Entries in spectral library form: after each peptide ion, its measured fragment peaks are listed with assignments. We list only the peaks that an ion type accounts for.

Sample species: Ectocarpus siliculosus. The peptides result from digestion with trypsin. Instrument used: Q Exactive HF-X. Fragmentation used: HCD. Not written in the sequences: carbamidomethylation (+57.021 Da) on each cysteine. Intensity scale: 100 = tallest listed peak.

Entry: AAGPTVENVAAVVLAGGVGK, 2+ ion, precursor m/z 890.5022
Ion at 129.103, int. 33 "y1-H2O";
Ion at 147.112, int. 13 "y1";
Ion at 171.112, int. 9 "internal VA";
Ion at 181.097, int. 10 "internal PT-H2O";
Ion at 186.123, int. 9 "y2-H2O";
Ion at 199.107, int. 11 "internal PT";
Ion at 204.135, int. 19 "y2";
Ion at 238.119, int. 21 "internal GPT-H2O";
Ion at 256.130, int. 17 "internal GPT";
Ion at 343.160, int. 9 "internal VEN";
Ion at 360.223, int. 11 "y4";
Ion at 380.192, int. 24 "b5-H2O";
Ion at 398.202, int. 11 "b5";
Ion at 417.246, int. 46 "y5";
Ion at 427.220, int. 9 "internal PTVE";
Ion at 469.279, int. 14 "a6";
Ion at 479.262, int. 47 "b6-H2O";
Ion at 488.284, int. 40 "y6";
Ion at 497.276, int. 15 "b6";
Ion at 601.366, int. 41 "y7";
Ion at 608.300, int. 13 "b7-H2O";
Ion at 700.438, int. 37 "y8";
Ion at 790.953, int. 21 "y17(2+)";
Ion at 799.508, int. 22 "y9";
Ion at 822.402, int. 17 "b9-NH3";
Ion at 839.430, int. 19 "b9";
Ion at 870.544, int. 42 "y10";
Ion at 941.579, int. 100 "y11";
Ion at 981.499, int. 10 "b11";
Ion at 1040.651, int. 29 "y12";
Ion at 1154.693, int. 47 "y13";
Ion at 1283.732, int. 83 "y14";
Ion at 1382.805, int. 20 "y15"
Probability correct: 99%

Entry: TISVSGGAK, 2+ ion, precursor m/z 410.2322
Ion at 60.045, int. 1 "S immonium";
Ion at 72.081, int. 5 "V immonium";
Ion at 74.061, int. 3 "a1";
Ion at 84.082, int. 5 "K-NH3 immonium";
Ion at 86.097, int. 11 "L/I immonium";
Ion at 129.103, int. 9 "y1-H2O";
Ion at 130.087, int. 4 "y1-NH3";
Ion at 147.113, int. 6 "y1";
Ion at 159.113, int. 2 "internal SV-CO";
Ion at 187.107, int. 1 "internal SV";
Ion at 187.144, int. 100 "a2";
Ion at 197.129, int. 2 "b2-H2O";
Ion at 201.124, int. 2 "y2-NH3";
Ion at 202.083, int. 2 "internal SGG";
Ion at 215.139, int. 12 "b2";
Ion at 218.150, int. 3 "y2";
Ion at 273.119, int. 2 "internal SGGA";
Ion at 275.171, int. 3 "y3";
Ion at 284.159, int. 1 "b3-H2O";
Ion at 332.194, int. 5 "y4";
Ion at 419.225, int. 14 "y5";
Ion at 518.292, int. 3 "y6";
Ion at 605.325, int. 35 "y7"
Probability correct: 99%